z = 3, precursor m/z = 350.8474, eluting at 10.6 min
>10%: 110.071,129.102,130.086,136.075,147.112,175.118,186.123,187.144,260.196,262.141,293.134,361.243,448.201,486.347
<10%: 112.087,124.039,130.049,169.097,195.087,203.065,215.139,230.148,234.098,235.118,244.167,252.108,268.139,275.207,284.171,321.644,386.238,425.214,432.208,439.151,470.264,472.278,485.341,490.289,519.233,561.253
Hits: {"TKSDEETLK": "99%"}
Molecular formula: C43H75N11O19
Calculated mass: 1049.5241 Da
Error: -3.5 ppm
Explained intensity: 50%
Cleavages seen: 6 of 8
Protein: Replication factor C subunit 1 (RFC1, P35251)
Residues: 27-35
Protein's organism: Homo sapiens
Precursor neutral mass: 1049.520 Da
Residues the ladder does not order: T1-K2, S3-D4
Peak assignments: 147.112 y1 | 260.196 y2 | 361.243 y3 | 490.289 y4 | 230.148 b2 | 432.208 b4 | 561.253 b5 | 129.102 y1-H2O | 130.086 y1-NH3 | 472.278 y4-H2O

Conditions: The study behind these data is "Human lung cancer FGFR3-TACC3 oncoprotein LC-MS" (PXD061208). The specimen is from Homo sapiens. Sample conditions: strain: A549; material: cell lysate immunoprecipitate; genotype: FGFR3 overexpression; extract: anti-FLAG immunoprecipitation. Proteins were cut into peptides with trypsin. Instrument: Orbitrap Exploris 480 (fragmentation by HCD).